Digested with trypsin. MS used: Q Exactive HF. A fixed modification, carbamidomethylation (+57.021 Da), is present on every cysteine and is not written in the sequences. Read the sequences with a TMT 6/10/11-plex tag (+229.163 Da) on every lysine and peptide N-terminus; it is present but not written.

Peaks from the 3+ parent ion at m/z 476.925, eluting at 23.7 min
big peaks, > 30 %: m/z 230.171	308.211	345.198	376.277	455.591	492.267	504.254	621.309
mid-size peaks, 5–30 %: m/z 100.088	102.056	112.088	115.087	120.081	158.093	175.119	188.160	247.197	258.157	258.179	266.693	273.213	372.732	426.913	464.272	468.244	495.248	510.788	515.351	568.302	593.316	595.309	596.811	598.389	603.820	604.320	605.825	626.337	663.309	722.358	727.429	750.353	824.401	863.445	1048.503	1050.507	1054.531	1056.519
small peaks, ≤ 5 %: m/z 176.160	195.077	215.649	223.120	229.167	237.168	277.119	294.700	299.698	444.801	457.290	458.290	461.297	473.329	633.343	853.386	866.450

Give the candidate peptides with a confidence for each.
1. DFEEM(ox)RK | very high

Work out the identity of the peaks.
immonium E (102.056), immonium R-NH3 (112.088), immonium F (120.081), cleaved tag (230.171), y2-NH3^2+ (258.179), y2^2+ (266.693), b1 (345.198), y1 (376.277), parent-CH4SO^3+ (455.591), a2 (464.272), b2 (492.267), y2-NH3 (515.351), a3 (593.316), b3 (621.309), a4 (722.358), b4 (750.353)

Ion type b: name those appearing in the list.
b1, b2, b3 and b4.

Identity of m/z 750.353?
m/z 750.353 is identified as b4, representing the first 4 residues (DFEE), charge 1+.